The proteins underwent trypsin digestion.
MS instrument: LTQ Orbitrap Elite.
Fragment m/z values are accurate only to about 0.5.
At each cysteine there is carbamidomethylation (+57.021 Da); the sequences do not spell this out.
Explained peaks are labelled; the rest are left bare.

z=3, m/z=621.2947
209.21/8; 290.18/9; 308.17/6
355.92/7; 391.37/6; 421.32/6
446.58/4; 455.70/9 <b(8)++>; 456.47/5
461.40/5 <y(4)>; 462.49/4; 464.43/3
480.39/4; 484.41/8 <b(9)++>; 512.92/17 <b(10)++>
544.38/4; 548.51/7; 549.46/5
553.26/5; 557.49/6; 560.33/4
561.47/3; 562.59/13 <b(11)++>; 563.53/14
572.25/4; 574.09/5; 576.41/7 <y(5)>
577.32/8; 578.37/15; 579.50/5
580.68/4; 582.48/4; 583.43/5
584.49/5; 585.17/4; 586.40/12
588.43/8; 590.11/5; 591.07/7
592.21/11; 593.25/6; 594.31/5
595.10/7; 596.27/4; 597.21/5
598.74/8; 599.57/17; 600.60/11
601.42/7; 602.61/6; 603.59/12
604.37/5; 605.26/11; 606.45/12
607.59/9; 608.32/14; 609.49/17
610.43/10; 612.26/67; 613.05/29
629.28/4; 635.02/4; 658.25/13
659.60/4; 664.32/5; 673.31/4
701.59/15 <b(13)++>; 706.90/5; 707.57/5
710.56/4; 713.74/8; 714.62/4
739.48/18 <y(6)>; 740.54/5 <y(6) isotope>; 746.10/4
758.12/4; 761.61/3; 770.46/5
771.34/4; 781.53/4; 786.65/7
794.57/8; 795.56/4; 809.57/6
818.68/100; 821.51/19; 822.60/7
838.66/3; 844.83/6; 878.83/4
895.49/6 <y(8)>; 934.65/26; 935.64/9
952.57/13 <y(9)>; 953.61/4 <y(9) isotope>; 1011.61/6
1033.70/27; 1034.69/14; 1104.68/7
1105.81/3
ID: RGEHTEAEGGVYDISNK
Estimated probability: 99%
Chemical formula: C77H120N24O30; Monoisotopic mass: 1860.8602 Da; Measured neutral mass: 1860.862 Da; Order not shown by the fragments: R1-E8, I14-K17